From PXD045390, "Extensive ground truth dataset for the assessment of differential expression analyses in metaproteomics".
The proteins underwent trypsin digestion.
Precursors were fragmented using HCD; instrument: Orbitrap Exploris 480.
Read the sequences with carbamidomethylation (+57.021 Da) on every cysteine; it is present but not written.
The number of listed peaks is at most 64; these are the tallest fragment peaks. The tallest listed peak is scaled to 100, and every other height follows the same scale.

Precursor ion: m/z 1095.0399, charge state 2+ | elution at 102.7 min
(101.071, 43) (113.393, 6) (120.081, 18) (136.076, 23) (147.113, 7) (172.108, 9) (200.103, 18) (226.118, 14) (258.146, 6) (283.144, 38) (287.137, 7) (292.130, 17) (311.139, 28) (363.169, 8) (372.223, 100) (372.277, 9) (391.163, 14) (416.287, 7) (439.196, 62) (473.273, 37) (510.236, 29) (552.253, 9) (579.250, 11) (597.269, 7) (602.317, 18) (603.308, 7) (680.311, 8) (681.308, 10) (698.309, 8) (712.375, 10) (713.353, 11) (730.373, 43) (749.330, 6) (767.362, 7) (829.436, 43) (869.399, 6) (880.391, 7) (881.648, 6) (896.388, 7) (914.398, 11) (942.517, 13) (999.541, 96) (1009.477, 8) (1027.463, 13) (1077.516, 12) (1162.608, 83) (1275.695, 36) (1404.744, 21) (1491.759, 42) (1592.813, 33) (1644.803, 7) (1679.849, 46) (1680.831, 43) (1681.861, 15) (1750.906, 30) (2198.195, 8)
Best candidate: FYQASTSELYGLVQETPQK
Match probability: 0.99
Mods: none; Molecular formula: C99H149N23O33; Monoisotopic mass: 2188.0688 Da; Mass error: -1.6 ppm; Intensity explained: 86%; Bonds covered: 16 of 18; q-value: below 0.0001; Protein's organism: Rhizobium johnstonii; Residues the ladder does not order: F1-Y2, P17-Q18
What each peak is:
(101.071, 43)[immonium Q] (113.393, 6)[unknown] (120.081, 18)[immonium F] (136.076, 23)[immonium Y] (147.113, 7)[y1] (172.108, 9)[int QA-CO] (200.103, 18)[int QA] (226.118, 14)[int PQ] (258.146, 6)[y2-NH3] (283.144, 38)[a2] (287.137, 7)[int QAS] (292.130, 17)[int YQ] (311.139, 28)[b2] (363.169, 8)[int YQA] (372.223, 100)[y3] (372.277, 9)[unknown] (391.163, 14)[unknown] (416.287, 7)[unknown] (439.196, 62)[b3] (473.273, 37)[y4] (510.236, 29)[b4] (552.253, 9)[unknown] (579.250, 11)[b5-H2O] (597.269, 7)[b5] (602.317, 18)[y5] (603.308, 7)[unknown] (680.311, 8)[b6-H2O] (681.308, 10)[unknown] (698.309, 8)[b6] (712.375, 10)[y6-H2O] (713.353, 11)[y6-NH3] (730.373, 43)[y6] (749.330, 6)[unknown] (767.362, 7)[unknown] (829.436, 43)[y7] (869.399, 6)[unknown] (880.391, 7)[unknown] (881.648, 6)[unknown] (896.388, 7)[b8-H2O] (914.398, 11)[b8] (942.517, 13)[y8] (999.541, 96)[y9] (1009.477, 8)[b9-H2O] (1027.463, 13)[b9] (1077.516, 12)[unknown] (1162.608, 83)[y10] (1275.695, 36)[y11] (1404.744, 21)[y12] (1491.759, 42)[y13] (1592.813, 33)[y14] (1644.803, 7)[unknown] (1679.849, 46)[y15] (1680.831, 43)[unknown] (1681.861, 15)[unknown] (1750.906, 30)[y16] (2198.195, 8)[unknown]